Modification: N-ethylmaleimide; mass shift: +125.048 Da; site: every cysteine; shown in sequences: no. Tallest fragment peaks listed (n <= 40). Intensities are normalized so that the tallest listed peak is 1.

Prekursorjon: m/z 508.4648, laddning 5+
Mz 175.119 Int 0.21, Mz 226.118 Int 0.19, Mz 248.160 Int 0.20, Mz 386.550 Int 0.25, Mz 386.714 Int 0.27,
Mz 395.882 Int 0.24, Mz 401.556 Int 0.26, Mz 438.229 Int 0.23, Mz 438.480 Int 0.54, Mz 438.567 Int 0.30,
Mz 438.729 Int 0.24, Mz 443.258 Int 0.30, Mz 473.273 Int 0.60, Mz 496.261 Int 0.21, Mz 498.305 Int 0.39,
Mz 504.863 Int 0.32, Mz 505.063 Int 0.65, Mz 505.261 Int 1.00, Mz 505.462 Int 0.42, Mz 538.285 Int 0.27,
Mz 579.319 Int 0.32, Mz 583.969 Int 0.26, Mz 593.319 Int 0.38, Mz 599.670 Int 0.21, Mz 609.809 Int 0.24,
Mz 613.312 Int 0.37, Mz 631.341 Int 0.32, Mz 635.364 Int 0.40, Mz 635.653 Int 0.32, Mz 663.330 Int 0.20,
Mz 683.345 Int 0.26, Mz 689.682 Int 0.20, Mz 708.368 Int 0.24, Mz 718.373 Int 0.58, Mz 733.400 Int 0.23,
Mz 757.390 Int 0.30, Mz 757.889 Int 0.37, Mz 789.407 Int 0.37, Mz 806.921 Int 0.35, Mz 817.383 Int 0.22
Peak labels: 248.160 [y2], 473.273 [y4], 631.341 [y6], 718.373 [y7], 789.407 [y8], 613.312 [y12^2], 498.305 [b4], 635.364 [b5], 386.714 [b6^2], 443.258 [b7^2], 593.319 [b9^2], 395.882 [b9^3], 438.567 [b10^3], 757.390 [b12^2], 505.261 [b12^3], 806.921 [b13^2], 538.285 [b13^3], 583.969 [b14^3], 504.863 [precursor-H2O^5], 505.063 [precursor-NH3^5], 226.118 [PQ internal], 757.889 [b12^2+i]
Best match: REVLHHIYHQAEVHASGTPQTK
Confidence: confident, 99%
Other contenders: none found
Modified residues: none | Chemical formula: C111H172N36O33 | Calculated monoisotopic mass: 2537.2888 Da | Share of listed intensity explained: 64% | Organism: Drosophila melanogaster | Order taken from the database: R1-L4, Y8-H9, A11-E12, G17-T18, P19-Q20, T21-K22

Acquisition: In terms of species, the sample is from Drosophila melanogaster. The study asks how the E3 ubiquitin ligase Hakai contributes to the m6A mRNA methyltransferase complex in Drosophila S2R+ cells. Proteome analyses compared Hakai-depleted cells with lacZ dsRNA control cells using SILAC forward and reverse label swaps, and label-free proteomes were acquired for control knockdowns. Sample conditions: strain: S2R+; material: cells; genotype: control knockdown (lacZ dsRNA). Proteins were subjected to digestion with trypsin. These are HCD spectra acquired on Q Exactive Plus.